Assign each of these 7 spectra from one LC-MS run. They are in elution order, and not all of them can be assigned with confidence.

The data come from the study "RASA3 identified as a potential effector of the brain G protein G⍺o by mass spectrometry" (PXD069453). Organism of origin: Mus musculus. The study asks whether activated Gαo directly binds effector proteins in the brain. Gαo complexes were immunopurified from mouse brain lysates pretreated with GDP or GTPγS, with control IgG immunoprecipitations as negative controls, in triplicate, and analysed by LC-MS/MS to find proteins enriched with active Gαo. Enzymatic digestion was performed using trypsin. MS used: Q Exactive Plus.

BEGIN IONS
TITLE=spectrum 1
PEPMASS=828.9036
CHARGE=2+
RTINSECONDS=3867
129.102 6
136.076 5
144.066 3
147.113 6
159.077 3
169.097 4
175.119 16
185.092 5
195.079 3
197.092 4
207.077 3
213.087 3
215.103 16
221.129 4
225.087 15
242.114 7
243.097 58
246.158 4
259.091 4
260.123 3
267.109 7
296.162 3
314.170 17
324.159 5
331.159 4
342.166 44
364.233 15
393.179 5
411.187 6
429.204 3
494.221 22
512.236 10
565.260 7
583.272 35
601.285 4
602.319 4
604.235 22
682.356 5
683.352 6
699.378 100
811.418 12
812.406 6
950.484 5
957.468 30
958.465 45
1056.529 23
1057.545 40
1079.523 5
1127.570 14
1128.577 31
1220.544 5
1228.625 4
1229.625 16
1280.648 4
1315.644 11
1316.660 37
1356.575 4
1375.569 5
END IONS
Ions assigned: y1 +R (175.119), y5 (602.319), y6 +P (699.378), y8 +EE (957.468), y9 +V (1056.529), y10 +A (1127.570), y11 +T (1228.625), y12 +S (1315.644), b2 +[Acetyl]-EA (243.097), b3 +V (342.166), b4 +S (429.204), b6 +TA (601.285), y6-NH3 (682.356), b2-H2O (225.087), b3-H2O (324.159), b4-H2O (411.187), b5-H2O (512.236), b6-H2O (583.272), a1 (144.066), a2 (215.103), a3 (314.170), int STA-H2O (242.114), int EE (259.091), int STA (260.123), int PPT (296.162), int TTQ (331.159)
Assignment: [Acetyl]-EAVSTAVEEPPTTQR - 0.80

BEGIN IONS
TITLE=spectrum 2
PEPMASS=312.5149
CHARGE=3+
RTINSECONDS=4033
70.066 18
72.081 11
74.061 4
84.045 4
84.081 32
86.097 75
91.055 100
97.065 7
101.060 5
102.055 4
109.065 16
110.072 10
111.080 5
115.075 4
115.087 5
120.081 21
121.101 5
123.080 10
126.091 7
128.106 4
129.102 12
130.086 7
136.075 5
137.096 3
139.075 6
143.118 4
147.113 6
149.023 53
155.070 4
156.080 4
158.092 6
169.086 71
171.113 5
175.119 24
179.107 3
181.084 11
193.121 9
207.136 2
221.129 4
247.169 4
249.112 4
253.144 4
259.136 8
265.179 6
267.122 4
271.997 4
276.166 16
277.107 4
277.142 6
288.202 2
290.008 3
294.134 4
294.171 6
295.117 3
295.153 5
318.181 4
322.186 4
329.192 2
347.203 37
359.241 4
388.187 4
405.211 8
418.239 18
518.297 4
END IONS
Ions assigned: y1 +R (175.119), y2 +T (276.166), y3 +A (347.203), y4 +A (418.239), b1 +[Acetyl]-K (171.113), b2 +F (318.181), b3 +S (405.211), b4 +L (518.297), y1-NH3 (158.092), y3-H2O (329.192), b3-NH3 (388.187), a1 (143.118), immonium T (74.061), immonium K-NH3 (84.081), immonium L/I (86.097), immonium F (120.081)
Assignment: [Acetyl]-KFSLAATR - 0.50

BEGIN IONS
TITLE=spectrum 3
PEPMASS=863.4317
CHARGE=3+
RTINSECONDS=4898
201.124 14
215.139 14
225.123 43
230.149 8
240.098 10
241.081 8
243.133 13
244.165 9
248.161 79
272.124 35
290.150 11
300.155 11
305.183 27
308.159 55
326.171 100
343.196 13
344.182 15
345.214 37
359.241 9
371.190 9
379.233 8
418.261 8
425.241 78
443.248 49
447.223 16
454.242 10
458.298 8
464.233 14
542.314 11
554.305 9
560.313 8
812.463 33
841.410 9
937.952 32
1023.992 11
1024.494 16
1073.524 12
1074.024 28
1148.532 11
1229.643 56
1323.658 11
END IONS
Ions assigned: y2 +TK (248.161), y4 +TD (464.233), y11 (1323.658), y17++ (937.952), y19++ +AT (1023.992), y20++ +V (1073.524), b2 +[Acetyl]-VT (243.133), b3 +T (344.182), b4 +V (443.248), b5 +V (542.314), y2-H2O (230.149), b2-H2O (225.123), b3-H2O (326.171), b4-H2O (425.241), a2 (215.139), int TV (201.124), y19++ isotope (1024.494), y20++ isotope (1074.024)
Assignment: [Acetyl]-VTTVVATPGQGPDRPQEVSYTDTK - 0.40

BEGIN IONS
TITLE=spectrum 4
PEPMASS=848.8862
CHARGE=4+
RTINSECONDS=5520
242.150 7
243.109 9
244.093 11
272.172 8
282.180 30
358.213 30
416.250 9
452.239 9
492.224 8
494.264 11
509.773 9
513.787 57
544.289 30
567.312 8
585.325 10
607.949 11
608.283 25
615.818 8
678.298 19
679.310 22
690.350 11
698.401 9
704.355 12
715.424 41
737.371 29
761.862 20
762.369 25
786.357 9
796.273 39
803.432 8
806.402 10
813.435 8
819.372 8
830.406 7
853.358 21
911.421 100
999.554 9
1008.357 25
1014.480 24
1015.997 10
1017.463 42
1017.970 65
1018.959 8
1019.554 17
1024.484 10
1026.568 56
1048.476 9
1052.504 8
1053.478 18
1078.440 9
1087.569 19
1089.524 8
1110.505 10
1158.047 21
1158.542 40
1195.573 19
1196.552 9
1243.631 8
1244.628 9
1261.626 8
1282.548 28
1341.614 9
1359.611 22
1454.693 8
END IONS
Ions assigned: y2 +PR (272.172), y6 (715.424), y6++ (358.213), y9 +PVD (1026.568), y9++ (513.787), y12++ +EHD (704.355), y13++ +D (761.862), y14++ +D (819.372), y16++ +PS (911.421), y16+++ (607.949), y18++ +PD (1017.463), y21++ +PLA (1158.047), b9 (1078.440), b12 +PLA (1359.611), b14++ +PD (786.357), y6-NH3 (698.401), b3-H3PO4 (244.093), b12-H3PO4 (1261.626), int PLA (282.180), int HWK (452.239), int PLAPD (494.264), int PTSHWK (737.371), y13++ isotope (762.369), y18++ isotope (1017.970), y21++ isotope (1158.542)
Assignment: SSS[Phospho]PTSHWKPLAPDPSDDEHDPVDSISRPR - 0.55; SS[Phospho]SPTSHWKPLAPDPSDDEHDPVDSISRPR - 0.15; SSSPTS[Phospho]HWKPLAPDPSDDEHDPVDSISRPR - 0.10; S[Phospho]SSPTSHWKPLAPDPSDDEHDPVDSISRPR - 0.05
Localization is not certain.

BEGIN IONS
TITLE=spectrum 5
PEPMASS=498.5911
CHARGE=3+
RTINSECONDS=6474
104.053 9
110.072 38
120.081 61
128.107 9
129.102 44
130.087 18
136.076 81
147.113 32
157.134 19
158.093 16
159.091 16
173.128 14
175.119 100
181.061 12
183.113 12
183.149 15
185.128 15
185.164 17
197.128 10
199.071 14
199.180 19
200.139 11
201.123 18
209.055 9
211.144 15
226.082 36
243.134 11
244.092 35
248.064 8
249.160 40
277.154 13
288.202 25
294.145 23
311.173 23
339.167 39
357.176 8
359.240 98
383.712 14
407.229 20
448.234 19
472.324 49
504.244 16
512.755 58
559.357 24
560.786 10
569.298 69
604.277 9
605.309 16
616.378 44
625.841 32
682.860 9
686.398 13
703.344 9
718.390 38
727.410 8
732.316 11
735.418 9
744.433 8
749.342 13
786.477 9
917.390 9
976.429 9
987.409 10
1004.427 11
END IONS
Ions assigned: y1 +R (175.119), y2 +L (288.202), y3 +A (359.240), y4 +I (472.324), y5 +S (559.357), y6 +G (616.378), y7 +Q (744.433), y8++ +E[Cation:Na] (448.234), y9++ +E (512.755), y10++ +L (569.298), y11++ +L (625.841), y12++ +N (682.860), b2 +EN (244.092), b3 +L (357.176), y1-NH3 (158.093), y7-NH3 (727.410), y9-NH3++ (504.244), y10-NH3++ (560.786), b2-H2O (226.082), b3-H2O (339.167), b6-H2O (732.316), b8-H2O (917.390), b9-H2O (1004.427), int IA-CO (157.134), int SI-CO (173.128), int SI-H2O (183.113), int IA (185.128), int SI (201.123), int LE (243.134)
Assignment: ENLLEEQGSIALR, carrying a sodium ion in place of a proton (+21.982 Da) at an undetermined site - 0.90

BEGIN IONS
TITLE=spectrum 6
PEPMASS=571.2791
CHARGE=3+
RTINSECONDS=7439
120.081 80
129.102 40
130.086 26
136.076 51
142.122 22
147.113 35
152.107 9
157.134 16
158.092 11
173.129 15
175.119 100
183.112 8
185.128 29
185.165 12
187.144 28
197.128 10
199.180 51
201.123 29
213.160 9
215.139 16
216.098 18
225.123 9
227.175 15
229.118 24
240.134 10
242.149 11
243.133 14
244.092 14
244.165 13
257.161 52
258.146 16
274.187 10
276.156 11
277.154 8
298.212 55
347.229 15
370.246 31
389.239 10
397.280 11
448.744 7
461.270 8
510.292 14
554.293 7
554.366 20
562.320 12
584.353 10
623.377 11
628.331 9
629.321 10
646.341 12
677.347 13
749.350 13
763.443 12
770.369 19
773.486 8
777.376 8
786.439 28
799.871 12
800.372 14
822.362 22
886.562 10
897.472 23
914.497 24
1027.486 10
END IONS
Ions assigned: y1 +K (147.113), y2 +E (276.156), y3 +L (389.239), y5 +EQ (646.341), y6 +M (777.376), y8 +D[Cation:Na]L (1027.486), y12++ (749.350), y13++ +T (799.871), b2 +LT (215.139), b7 (822.362), y1-H2O (129.102), y1-NH3 (130.086), y2-H2O (258.146), y5-H2O (628.331), y5-NH3 (629.321), b2-H2O (197.128), a2 (187.144), y13++ isotope (800.372)
Assignment: LTNENLDLMEQLEK with a sodium ion in place of a proton (+21.982 Da); the site is not settled - 0.90

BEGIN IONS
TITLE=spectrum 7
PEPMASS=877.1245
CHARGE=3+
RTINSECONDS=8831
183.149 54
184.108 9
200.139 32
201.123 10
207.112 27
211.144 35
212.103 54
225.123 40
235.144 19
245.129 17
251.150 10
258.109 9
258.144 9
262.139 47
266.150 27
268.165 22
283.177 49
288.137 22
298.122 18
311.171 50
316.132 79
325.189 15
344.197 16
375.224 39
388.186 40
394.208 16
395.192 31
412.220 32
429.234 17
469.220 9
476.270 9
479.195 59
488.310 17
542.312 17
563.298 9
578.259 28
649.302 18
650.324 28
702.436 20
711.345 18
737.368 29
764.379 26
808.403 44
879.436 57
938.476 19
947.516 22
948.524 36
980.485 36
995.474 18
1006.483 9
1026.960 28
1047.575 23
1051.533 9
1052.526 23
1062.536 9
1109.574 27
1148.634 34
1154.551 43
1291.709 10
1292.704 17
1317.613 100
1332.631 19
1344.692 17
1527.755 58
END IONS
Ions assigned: y2 +DK (262.139), y3 +L (375.224), y4 +L (488.310), y6 +TL (702.436), y9 +DMV (1047.575), y10 +T (1148.634), y16++ (879.436), y20++ (1109.574), b2 +[Delta:H(2)C(2)]-QG (212.103), b3 +V (311.171), b4 +T (412.220), b13 (1344.692), y19-NH3++ (1052.526), b4-H2O (394.208), b4-NH3 (395.192), b19-NH3++ (1006.483), b20-H2O++ (1062.536), a2 (184.108), a3 (283.177), int GVT (258.144)
Assignment: [Delta:H(2)C(2)]-QGVTPLHLASQEGHTDMVTLLLDK - 0.40